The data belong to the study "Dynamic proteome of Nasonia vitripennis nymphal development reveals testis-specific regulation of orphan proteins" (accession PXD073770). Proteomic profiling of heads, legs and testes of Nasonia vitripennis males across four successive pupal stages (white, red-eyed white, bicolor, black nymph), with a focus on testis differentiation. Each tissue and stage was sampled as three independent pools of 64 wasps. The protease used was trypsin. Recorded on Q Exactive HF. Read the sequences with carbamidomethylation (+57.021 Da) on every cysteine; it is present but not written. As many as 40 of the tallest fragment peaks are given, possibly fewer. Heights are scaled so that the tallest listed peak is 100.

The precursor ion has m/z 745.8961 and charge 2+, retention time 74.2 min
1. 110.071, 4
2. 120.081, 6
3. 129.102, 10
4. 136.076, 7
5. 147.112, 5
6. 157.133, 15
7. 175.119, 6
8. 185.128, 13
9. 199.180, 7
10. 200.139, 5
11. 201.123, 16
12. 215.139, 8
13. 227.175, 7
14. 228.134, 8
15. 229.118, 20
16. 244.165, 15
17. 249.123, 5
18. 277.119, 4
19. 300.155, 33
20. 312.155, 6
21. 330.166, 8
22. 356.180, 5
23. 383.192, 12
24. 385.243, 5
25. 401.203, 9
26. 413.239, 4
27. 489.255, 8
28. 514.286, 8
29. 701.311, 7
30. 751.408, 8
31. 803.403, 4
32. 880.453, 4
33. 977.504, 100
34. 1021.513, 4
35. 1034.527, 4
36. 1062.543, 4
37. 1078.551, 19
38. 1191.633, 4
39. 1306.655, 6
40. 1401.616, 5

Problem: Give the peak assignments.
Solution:
y1+ 175.119
y6+ 751.408
y7+ 880.453
y8+ 977.504
y8++ 489.255
y9+ 1078.551
y10+ 1191.633
y11+ 1306.655
b2+ 185.128
b3+ 300.155
b4+ 413.239
b5+ 514.286
a2+ 157.133
a4+ 385.243
internal-SI 201.123
internal-LT 215.139
internal-LD 229.118
internal-TF 249.123
internal-DLT-H2O 312.155
internal-DLT 330.166
imm. F 120.081

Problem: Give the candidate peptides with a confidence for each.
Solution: ALDLTPETFQSIR
P(correct): 0.99